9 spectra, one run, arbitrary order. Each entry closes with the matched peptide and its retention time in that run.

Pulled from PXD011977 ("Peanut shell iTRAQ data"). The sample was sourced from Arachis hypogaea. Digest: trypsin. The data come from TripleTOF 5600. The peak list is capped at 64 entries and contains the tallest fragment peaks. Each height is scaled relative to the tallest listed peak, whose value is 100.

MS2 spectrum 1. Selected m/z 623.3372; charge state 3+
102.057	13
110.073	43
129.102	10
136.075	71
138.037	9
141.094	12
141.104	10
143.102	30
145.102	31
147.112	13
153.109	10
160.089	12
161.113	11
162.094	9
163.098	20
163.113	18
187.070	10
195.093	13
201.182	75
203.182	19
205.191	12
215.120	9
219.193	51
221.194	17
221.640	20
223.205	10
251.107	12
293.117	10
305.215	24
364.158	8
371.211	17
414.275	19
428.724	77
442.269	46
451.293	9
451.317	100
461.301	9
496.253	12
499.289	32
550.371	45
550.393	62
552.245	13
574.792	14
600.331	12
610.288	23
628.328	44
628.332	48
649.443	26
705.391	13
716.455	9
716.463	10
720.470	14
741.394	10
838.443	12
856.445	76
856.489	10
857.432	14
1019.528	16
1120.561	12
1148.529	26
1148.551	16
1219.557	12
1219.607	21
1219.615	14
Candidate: (itraq8)-HGEIDYEAVVK(itraq8)
Confidence: 99%
Next best: n/a
Assigned peaks: y1 at 451.317, b5^2+ at 428.724, b5 at 856.445, imm(Y) at 136.075, y2 at 550.393, b3 at 628.332, b1 at 442.269, imm(H) at 110.073, b2 at 499.289, y3 at 649.443, b8^2+ at 610.288, b8 at 1219.607, b1^2+ at 221.640, a1 at 414.275, b4^2+ at 371.211, b7 at 1148.551, a3 at 600.331, b5-H2O at 838.443, internal GE at 187.070
Eluted at 13.9 min

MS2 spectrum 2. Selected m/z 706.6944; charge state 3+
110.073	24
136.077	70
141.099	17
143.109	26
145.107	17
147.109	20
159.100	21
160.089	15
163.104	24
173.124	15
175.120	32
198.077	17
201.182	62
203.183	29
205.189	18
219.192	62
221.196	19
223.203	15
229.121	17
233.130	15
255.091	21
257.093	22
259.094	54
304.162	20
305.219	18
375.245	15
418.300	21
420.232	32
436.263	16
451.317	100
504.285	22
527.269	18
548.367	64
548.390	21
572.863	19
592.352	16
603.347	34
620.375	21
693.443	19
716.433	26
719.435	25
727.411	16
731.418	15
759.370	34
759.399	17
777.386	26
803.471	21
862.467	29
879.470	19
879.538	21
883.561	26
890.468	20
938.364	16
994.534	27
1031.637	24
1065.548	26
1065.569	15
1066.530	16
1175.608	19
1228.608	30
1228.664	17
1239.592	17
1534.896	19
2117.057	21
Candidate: (itraq8)-HSM(ox)TLYADYIVESLR
Confidence: 98%
Next best: n/a
Assigned peaks: imm(Y) at 136.077, y5 at 603.347, b4-H2O at 759.370, y1 at 175.120, y10 at 1228.608, y7-NH3 at 862.467, y8 at 994.534, y6 at 716.433, y9 at 1065.548, b4 at 777.386, imm(H) at 110.073, y4 at 504.285, b5 at 890.468, b6^2+ at 527.269, b8 at 1239.592
Eluted at 33.9 min

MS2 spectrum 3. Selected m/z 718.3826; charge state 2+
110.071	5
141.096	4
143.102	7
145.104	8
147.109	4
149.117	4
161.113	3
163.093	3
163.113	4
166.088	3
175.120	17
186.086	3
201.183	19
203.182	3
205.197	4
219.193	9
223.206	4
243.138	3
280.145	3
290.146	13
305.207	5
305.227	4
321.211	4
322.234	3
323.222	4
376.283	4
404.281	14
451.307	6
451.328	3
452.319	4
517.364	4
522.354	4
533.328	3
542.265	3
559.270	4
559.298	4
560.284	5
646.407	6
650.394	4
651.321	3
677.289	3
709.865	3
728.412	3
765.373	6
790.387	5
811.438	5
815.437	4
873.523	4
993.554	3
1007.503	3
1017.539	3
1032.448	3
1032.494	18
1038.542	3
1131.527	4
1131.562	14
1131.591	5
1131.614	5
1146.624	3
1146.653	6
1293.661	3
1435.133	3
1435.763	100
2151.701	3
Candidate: (itraq8)-VLELNASDDR
Confidence: 99%
Next best: n/a
Assigned peaks: prec at 1435.763, y9 at 1032.494, y1 at 175.120, b1 at 404.281, y2 at 290.146, b3 at 646.407, a1 at 376.283, b2 at 517.364, y6 at 677.289, b8 at 1146.624
Eluted at 18.1 min

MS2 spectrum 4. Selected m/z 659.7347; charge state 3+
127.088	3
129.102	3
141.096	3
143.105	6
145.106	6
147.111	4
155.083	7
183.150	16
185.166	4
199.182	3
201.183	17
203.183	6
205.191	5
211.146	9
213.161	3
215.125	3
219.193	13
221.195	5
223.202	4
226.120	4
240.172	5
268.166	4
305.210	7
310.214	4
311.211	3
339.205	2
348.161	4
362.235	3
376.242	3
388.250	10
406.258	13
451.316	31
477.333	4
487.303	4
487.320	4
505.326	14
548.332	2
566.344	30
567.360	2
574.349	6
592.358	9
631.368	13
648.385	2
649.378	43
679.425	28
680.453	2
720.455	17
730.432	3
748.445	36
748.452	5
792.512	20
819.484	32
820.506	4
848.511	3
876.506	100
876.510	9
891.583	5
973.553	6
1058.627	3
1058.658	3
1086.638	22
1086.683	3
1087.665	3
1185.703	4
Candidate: (itraq8)-TVSGVAGPLVILDK(itraq8)
Confidence: 99%
Next best: n/a
Assigned peaks: b4 at 649.378, b6 at 819.484, y1 at 451.316, y2 at 566.344, y3 at 679.425, b9 at 1086.638, y4 at 792.512, a5 at 720.455, b2 at 505.326, b4-H2O at 631.368, b1 at 406.258, y4-NH3^2+ at 388.250, b3 at 592.358, b7 at 876.510, cleaved tag at 305.210, b3-H2O at 574.349, b8 at 973.553, b5 at 748.452, y5 at 891.583, internal GPL at 268.166, b10 at 1185.703, a2 at 477.333, b2-H2O at 487.320, a7 at 848.511, b5-H2O at 730.432, y2-H2O at 548.332
Eluted at 36.0 min

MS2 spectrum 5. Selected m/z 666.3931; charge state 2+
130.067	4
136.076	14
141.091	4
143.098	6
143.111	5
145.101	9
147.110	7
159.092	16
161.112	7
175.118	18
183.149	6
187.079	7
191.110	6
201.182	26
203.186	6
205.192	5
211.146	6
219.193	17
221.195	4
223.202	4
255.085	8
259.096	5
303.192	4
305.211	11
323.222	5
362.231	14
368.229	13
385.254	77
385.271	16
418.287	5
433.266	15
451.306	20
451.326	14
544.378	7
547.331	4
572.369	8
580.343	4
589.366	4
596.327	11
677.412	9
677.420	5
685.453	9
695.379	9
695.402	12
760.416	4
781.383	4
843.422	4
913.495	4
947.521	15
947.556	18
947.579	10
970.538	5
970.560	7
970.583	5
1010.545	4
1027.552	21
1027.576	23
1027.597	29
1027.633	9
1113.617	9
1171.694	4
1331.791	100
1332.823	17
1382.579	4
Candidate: (itraq8)-GPIIFDPIR
Confidence: 98%
Next best: n/a
Assigned peaks: prec at 1331.791, y3 at 385.254, b6 at 947.556, y1 at 175.118, b1 at 362.231, y3-NH3 at 368.229, cleaved tag at 305.211, b4 at 685.453, b3 at 572.369, a3 at 544.378, y8 at 970.583
Eluted at 31.3 min

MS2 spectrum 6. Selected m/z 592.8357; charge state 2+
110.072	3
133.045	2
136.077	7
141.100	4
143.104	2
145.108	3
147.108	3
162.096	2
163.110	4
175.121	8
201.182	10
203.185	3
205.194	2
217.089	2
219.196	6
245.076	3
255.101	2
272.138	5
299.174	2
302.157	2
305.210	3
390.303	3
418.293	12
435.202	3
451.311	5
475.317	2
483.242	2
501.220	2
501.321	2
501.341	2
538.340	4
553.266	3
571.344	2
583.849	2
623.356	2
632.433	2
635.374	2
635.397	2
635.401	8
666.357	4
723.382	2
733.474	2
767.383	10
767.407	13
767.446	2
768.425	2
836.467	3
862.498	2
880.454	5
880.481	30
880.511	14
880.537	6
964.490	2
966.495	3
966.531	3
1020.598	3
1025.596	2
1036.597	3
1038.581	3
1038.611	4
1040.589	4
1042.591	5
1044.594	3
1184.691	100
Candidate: (itraq8)-LTLTYNR
Confidence: 95%
Next best: n/a
Assigned peaks: prec at 1184.691, y6 at 767.407, b1 at 418.293, y1 at 175.121, imm(Y) at 136.077, y2-NH3 at 272.138, y5 at 666.357, a1 at 390.303, y4 at 553.266, y3-NH3 at 435.202, b3 at 632.433, b2-H2O at 501.341, prec-H2O^2+ at 583.849, b4 at 733.474
Eluted at 15.7 min

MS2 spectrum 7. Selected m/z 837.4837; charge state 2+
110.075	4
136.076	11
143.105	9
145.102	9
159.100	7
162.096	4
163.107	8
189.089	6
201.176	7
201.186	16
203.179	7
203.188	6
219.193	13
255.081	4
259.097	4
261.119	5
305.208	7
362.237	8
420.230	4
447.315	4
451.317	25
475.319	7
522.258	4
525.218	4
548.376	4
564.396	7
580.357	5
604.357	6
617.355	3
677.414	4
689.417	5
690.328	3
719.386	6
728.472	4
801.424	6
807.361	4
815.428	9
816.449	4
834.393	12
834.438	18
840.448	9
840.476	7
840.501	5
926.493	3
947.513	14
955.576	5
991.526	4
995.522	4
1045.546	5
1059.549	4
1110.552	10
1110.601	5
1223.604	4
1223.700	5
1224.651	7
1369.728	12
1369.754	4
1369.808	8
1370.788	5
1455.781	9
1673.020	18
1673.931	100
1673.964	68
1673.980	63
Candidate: (itraq8)-GLEDDIYIK(itraq8)
Confidence: 99%
Next best: n/a
Assigned peaks: y1 at 451.317, b6 at 947.513, imm(Y) at 136.076, b7 at 1110.552, b1 at 362.237, y2 at 564.396, b2 at 475.319, b3 at 604.357, b4 at 719.386, y5 at 955.576, a2 at 447.315
Eluted at 23.0 min

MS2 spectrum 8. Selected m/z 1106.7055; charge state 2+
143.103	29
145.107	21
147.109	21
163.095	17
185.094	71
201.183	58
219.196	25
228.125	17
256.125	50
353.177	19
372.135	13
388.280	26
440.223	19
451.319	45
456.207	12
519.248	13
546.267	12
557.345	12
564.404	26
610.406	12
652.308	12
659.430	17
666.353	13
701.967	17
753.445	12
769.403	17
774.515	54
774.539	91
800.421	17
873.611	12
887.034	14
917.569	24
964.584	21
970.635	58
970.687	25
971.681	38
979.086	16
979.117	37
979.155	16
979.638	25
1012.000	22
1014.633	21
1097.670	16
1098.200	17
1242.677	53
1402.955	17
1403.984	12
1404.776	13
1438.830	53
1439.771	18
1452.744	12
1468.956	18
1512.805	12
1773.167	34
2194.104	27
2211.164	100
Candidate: (ac)-AAAPSPSSVK(itraq8)PVPLLK(itraq8)
Confidence: 99%
Next best: n/a
Assigned peaks: y4 at 774.539, b2 at 185.094, b10 at 1242.677, b12 at 1438.830, b3 at 256.125, y1 at 451.319, y13^2+ at 979.117, y11 at 1773.167, y2 at 564.404, y14^2+ at 1014.633, b4 at 353.177, y7 at 1402.955, prec-H2O^2+ at 1097.670, b6-H2O at 519.248, internal PSPSS at 456.207, y5 at 873.611
Eluted at 23.9 min

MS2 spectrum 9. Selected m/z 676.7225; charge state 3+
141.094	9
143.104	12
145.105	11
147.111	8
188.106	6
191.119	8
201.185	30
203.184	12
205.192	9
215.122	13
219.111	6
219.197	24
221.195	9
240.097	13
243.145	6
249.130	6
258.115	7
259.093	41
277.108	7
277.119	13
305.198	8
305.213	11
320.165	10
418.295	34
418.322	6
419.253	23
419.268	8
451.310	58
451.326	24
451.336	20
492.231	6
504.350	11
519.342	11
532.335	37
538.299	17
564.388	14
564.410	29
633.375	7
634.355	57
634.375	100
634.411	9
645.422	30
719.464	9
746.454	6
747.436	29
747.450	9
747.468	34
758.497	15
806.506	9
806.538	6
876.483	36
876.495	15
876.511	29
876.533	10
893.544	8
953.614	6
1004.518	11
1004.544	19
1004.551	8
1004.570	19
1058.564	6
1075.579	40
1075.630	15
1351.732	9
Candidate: (itraq8)-LTDIEQAFELLK(itraq8)
Confidence: 99%
Next best: n/a
Assigned peaks: b3 at 634.375, y1 at 451.310, b7 at 1075.579, b1 at 418.295, y2 at 564.410, b5 at 876.495, b2 at 519.342, cleaved tag at 305.213, b4 at 747.450, b6 at 1004.551, y4 at 806.538, y5 at 953.614, b7-NH3 at 1058.564
Eluted at 59.0 min